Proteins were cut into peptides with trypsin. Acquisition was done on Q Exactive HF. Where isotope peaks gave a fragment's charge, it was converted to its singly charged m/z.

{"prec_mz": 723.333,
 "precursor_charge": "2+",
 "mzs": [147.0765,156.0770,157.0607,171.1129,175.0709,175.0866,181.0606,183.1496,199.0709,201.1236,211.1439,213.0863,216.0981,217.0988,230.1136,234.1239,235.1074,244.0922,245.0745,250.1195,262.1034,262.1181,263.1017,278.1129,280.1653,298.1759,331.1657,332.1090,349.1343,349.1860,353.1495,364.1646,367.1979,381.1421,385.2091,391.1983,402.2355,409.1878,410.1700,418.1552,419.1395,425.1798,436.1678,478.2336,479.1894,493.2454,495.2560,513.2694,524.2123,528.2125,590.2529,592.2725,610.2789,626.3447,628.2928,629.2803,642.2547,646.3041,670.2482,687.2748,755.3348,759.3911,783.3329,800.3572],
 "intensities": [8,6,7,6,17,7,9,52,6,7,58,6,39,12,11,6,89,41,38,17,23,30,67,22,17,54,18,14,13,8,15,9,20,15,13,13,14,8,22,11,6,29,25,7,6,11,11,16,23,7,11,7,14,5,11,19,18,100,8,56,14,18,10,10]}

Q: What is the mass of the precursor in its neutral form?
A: Multiplying (m/z − 1.00728) by 2 gives a neutral mass of 1444.651 Da.

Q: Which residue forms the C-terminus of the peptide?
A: D, aspartate.

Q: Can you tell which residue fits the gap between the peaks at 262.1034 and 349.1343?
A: Here the gap is 87.0309, a match for serine (S) with its residue mass of 87.0320.

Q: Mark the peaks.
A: 147.0765 [internal-SS-28], 157.0607 [internal-SS-18], 175.0709 [internal-SS], 183.1496 [internal-LP-28], 201.1236 [internal-LS], 211.1439 [internal-LP], 216.0981 [internal-SQ], 217.0988 [internal-SQ isotope], 234.1239 [internal-FN-28], 235.1074 [a2], 244.0922 [y2-18], 245.0745 [y2-17], 250.1195 [internal-NY-28], 262.1034 [y2], 262.1181 [internal-FN], 263.1017 [b2], 278.1129 [internal-NY], 280.1653 [internal-PLS-18], 298.1759 [internal-PLS], 332.1090 [y3-17], 349.1343 [y3], 385.2091 [internal-PLSS], 391.1983 [internal-NYL], 409.1878 [internal-FFN], 410.1700 [b3], 418.1552 [y4-18], 419.1395 [y4-17], 425.1798 [internal-FNY], 436.1678 [y4], 524.2123 [b4], 628.2928 [y6-18], 629.2803 [y6-17], 646.3041 [y6], 670.2482 [b5-17], 687.2748 [b5], 759.3911 [y7], 783.3329 [b6-17], 800.3572 [b6]

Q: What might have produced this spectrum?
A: DFFNYLPLSSQD
Posterior probability: 99%

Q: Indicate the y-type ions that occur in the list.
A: y2, y3, y4, y6 and y7.

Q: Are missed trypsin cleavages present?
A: No site was missed.

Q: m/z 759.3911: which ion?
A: Ion y7 is the peak at m/z 759.3911: the last 7 residues (LPLSSQD), charge 1+.

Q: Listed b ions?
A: b2, b3, b4, b5 and b6.